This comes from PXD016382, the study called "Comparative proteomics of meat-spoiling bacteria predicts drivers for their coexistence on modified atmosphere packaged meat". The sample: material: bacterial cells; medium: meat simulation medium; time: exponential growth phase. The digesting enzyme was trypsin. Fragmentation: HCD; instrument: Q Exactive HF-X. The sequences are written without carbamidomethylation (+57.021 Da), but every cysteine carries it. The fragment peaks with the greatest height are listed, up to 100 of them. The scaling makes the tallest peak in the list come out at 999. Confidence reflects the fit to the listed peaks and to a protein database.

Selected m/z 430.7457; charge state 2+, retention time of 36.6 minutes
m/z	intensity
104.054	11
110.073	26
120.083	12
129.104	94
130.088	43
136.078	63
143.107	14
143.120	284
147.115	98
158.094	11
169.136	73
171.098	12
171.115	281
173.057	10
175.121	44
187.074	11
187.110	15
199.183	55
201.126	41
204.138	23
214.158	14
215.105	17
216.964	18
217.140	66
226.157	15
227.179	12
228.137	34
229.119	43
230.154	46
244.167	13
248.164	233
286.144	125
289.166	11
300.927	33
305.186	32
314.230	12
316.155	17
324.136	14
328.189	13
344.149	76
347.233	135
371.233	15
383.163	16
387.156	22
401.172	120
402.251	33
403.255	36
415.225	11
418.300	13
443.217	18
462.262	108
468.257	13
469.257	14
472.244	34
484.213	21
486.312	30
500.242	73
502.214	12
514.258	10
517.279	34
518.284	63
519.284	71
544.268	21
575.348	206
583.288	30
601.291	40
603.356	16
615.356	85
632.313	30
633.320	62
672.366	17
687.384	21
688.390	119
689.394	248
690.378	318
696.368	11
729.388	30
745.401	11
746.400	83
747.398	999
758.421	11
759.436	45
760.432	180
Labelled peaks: 147.115 -> y1 +K | 248.164 -> y2 +T | 347.233 -> y3 +V | 462.262 -> y4 +D | 575.348 -> y5 +L | 690.378 -> y6 +D | 747.398 -> y7 +G | 171.115 -> b2 +LG | 286.144 -> b3 +D | 514.258 -> b5 +LD | 129.104 -> y1-H2O | 130.088 -> y1-NH3 | 230.154 -> y2-H2O | 672.366 -> y6-H2O | 729.388 -> y7-H2O | 696.368 -> b7-H2O | 143.120 -> a2 | 173.057 -> int. GD | 187.110 -> int. DV-CO | 201.126 -> int. VT | 215.105 -> int. DV | 316.155 -> int. DVT | 328.189 -> int. LDV | 344.149 -> int. DLD | 401.172 -> int. GDLD | 443.217 -> int. DLDV
Likeliest peptide: LGDLDVTK (99%)
Mods: none; Chemical formula: C37H65N9O14; Calculated monoisotopic mass: 859.4651 Da; Matched intensity: 61%; Observed mass: 859.477 Da